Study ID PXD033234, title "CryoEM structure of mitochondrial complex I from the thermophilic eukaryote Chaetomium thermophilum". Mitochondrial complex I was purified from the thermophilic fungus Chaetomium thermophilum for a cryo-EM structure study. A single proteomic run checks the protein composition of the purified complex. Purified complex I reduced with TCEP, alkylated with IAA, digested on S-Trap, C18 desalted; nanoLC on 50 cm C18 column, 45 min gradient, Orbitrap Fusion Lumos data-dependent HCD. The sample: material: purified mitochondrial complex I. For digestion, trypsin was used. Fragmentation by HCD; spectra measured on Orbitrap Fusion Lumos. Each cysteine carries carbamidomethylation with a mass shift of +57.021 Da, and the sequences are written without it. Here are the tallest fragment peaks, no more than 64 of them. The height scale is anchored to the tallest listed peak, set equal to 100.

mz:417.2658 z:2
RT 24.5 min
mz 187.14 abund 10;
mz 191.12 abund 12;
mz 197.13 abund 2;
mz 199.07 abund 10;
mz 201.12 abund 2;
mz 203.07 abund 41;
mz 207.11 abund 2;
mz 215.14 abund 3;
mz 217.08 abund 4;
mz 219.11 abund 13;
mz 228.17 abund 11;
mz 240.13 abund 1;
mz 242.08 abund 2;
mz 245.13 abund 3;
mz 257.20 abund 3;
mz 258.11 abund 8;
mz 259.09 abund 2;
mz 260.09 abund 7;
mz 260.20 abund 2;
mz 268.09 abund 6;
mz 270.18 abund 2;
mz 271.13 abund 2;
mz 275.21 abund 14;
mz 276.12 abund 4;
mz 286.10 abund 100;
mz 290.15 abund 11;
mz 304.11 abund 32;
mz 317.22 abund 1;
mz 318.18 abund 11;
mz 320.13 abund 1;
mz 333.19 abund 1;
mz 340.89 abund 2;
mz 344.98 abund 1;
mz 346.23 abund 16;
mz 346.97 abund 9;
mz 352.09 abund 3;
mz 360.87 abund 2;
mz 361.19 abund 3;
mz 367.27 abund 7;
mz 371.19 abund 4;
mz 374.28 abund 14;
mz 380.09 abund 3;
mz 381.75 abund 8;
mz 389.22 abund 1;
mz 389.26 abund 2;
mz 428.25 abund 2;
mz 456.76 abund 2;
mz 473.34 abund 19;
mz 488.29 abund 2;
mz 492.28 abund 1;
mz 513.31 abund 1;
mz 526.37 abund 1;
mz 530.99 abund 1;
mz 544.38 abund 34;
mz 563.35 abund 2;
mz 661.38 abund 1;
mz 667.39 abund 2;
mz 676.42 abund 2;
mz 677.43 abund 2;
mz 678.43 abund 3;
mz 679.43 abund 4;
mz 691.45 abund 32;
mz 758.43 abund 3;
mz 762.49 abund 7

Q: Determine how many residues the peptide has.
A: 8 residues.

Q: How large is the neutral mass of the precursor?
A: That works out to 832.517 Da: (m/z − 1.00728) × 2.

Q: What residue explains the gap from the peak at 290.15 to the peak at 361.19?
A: That is a gap of 71.04, so it matches alanine (A) (residue mass 71.04).

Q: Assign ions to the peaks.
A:
mz,ion
275.21,y2+
374.28,y3+
473.34,y4+
544.38,y5+
691.45,y6+
346.23,y6++
762.49,y7+
381.75,y7++
290.15,b3+
361.19,b4+
257.20,y2-H2O+
333.19,a4+
270.18,internal-AVV
318.18,internal-FAV
389.22,internal-AFAV

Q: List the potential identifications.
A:
1) AAFAVVKK [very high, 99%]

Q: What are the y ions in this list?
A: y2, y3, y4, y5, y6 and y7.

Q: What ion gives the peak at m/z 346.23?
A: m/z 346.23 represents y6++, namely the last 6 residues (FAVVKK), charge 2+.

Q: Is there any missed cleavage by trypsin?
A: Number missed: 1, directly after K7.